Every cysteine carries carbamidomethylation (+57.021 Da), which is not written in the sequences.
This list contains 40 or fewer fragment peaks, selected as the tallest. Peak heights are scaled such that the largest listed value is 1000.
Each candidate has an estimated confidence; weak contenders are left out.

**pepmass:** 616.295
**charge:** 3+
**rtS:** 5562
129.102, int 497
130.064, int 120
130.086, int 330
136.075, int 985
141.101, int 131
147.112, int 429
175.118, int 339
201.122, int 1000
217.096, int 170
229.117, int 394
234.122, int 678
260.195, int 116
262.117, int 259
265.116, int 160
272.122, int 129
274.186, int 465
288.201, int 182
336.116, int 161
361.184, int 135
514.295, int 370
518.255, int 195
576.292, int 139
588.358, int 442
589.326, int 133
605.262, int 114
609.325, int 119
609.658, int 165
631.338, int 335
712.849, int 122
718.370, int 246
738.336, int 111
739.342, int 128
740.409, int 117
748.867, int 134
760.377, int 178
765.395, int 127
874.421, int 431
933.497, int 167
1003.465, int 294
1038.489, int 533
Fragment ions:
m/z 136.075: Imm-Y
m/z 234.122: a2+
m/z 1038.489: y9+
m/z 514.295: y4+
m/z 175.118: y1+
m/z 262.117: b2+
m/z 288.201: y2+
m/z 336.116: internal-GDY
m/z 576.292: y10++
m/z 361.184: b3+
m/z 272.122: internal-VGD
m/z 765.395: y6+
Shortlist:
- NFVGDYIGTDNHPEIR (99%)
Modifications: none; Molecular formula: C81H119N23O27; Matched intensity: 36%; Bonds covered: 8 of 15; Source protein: Osteoclast-stimulating factor 1 (myo1eb, A0A671UE07); Neutral mass: 1845.863 Da

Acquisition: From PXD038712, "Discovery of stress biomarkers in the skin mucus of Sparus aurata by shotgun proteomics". organism=Sparus aurata. Experimental condition: material: skin mucus; treatment: hypoxia. The protease here was trypsin. Acquired on Q Exactive.